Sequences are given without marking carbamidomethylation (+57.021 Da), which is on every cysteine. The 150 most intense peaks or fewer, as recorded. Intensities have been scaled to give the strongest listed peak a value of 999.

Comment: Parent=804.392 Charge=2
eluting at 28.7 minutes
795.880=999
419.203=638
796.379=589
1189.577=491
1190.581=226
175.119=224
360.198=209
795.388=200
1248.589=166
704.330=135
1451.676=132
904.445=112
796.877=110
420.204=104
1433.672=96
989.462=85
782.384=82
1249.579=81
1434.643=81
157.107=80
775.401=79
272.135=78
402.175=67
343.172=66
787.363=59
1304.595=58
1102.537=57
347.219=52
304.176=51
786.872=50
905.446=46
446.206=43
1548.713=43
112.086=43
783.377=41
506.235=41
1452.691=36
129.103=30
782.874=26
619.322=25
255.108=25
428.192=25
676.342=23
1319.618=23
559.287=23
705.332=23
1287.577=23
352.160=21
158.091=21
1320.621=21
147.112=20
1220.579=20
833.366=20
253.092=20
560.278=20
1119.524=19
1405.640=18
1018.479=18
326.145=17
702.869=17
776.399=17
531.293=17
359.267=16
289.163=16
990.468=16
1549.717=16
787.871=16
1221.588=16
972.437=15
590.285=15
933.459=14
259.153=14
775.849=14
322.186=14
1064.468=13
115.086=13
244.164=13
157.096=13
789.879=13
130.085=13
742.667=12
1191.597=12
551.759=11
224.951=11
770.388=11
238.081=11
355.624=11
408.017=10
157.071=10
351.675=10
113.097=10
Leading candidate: RFDSIGVENTEANR
Confidence: high
Also possible: none close
Modified residues: none
Explained intensity: 85%
Bonds covered: 13 of 13
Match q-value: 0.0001
Measured neutral mass: 1606.769 Da
Order not fixed by the main ion series: none
Peaks accounted for:
112.09 → immonium R-NH3
129.10 → int(GV-CO)
157.10 → int(GV)
157.11 → y(1)-H2O
158.09 → y(1)-NH3
175.12 → y(1)
272.14 → y(2)-NH3
289.16 → y(2)
304.18 → b(2)
343.17 → y(3)-NH3
360.20 → y(3)
402.18 → b(3)-NH3
419.20 → b(3)
420.20 → b(3) 13C
506.24 → b(4)
551.76 → b(10)-NH3 2+
560.28 → b(10) 2+
590.29 → y(5)
619.32 → b(5)
676.34 → b(6)
704.33 → y(6)
705.33 → y(6) 13C
775.40 → b(7)
776.40 → b(7) 13C
795.39 → prec-H2O 2+
795.88 → prec-NH3 2+
796.38 → prec-NH3 2+ 13C
796.88 → prec-NH3 2+ 13C2
833.37 → y(7)
904.45 → b(8)
905.45 → b(8) 13C
972.44 → y(9)-NH3
989.46 → y(9)
990.47 → y(9) 13C
1018.48 → b(9)
1102.54 → y(10)
1119.52 → b(10)
1189.58 → y(11)
1190.58 → y(11) 13C
1248.59 → b(11)
1287.58 → y(12)-NH3
1304.60 → y(12)
1319.62 → b(12)
1320.62 → b(12) 13C
1433.67 → b(13)
1434.64 → y(13)-NH3
1451.68 → y(13)
1452.69 → y(13) 13C

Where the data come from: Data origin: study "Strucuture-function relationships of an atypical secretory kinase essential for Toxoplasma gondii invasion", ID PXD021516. Biological source: Toxoplasma gondii GT1. Proteins were proteolysed with trypsin. Spectrometer: Q Exactive Plus.